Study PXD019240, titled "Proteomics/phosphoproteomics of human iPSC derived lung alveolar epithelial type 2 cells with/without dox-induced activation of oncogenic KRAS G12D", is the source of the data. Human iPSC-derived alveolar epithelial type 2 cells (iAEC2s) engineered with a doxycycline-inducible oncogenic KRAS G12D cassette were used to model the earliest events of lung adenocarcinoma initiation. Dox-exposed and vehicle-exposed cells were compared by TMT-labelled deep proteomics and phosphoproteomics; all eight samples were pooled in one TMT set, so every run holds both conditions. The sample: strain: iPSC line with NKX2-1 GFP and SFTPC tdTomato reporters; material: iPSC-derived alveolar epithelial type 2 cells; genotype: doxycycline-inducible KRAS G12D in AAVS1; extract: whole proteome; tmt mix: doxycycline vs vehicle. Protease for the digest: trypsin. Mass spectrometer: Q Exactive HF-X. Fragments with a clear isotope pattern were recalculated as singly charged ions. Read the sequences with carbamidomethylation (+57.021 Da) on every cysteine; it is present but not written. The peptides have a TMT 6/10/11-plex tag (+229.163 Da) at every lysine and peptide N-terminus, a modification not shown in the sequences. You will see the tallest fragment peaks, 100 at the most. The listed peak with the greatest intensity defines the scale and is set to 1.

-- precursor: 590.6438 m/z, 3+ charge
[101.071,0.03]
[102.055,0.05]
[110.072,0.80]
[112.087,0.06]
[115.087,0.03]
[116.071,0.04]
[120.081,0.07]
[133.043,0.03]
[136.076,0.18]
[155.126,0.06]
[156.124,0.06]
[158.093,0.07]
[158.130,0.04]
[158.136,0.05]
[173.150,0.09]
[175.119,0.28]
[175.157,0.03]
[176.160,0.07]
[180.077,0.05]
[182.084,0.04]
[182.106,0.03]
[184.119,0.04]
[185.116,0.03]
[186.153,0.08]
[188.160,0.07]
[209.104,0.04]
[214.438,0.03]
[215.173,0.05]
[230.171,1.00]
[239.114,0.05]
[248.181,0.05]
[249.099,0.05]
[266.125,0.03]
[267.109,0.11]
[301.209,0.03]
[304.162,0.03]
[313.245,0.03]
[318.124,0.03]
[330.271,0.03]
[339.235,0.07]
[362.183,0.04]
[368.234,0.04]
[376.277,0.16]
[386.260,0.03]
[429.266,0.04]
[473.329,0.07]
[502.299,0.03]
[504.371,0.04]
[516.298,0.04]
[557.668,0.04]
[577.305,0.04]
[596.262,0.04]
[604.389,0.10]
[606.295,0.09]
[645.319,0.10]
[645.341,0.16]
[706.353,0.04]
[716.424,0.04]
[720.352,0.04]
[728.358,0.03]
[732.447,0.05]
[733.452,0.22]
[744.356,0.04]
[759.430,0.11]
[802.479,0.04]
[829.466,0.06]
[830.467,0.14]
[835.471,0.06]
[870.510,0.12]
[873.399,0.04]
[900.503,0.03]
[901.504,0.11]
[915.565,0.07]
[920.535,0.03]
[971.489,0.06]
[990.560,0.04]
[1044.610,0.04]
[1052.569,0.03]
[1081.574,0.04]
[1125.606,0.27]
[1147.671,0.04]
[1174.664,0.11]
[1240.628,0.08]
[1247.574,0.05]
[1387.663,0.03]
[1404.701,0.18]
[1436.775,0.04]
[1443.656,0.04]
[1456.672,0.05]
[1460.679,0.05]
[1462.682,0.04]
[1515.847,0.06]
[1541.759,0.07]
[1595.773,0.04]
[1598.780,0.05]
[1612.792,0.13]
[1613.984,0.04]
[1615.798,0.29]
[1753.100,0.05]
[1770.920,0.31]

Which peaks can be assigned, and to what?
y1 +R	175.119
y4 +FNC	596.262
y7 +TAK	1125.606
y8 +D	1240.628
b1++ +H	184.119
b3 +YD	645.319
b6 +TAK	1174.664
y1-NH3	158.093
y2-NH3	318.124
b4-H2O	728.358
a1	339.235
a2	502.299
immonium H	110.072
immonium R-NH3	112.087
immonium F	120.081
immonium C(cam)	133.043
immonium Y	136.076
whole tag	230.171

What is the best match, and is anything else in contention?
HYDTAKFNCR (very high)

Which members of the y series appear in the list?
y1, y4, y7 and y8.

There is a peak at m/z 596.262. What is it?
m/z 596.262 is due to y4, that is, the last 4 residues (FNCR), charge 1+.

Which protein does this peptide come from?
Phosphatidylinositol 3,4,5-trisphosphate 3-phosphatase and dual-specificity protein phosphatase PTEN (PTEN, P60484), residues 75 to 84.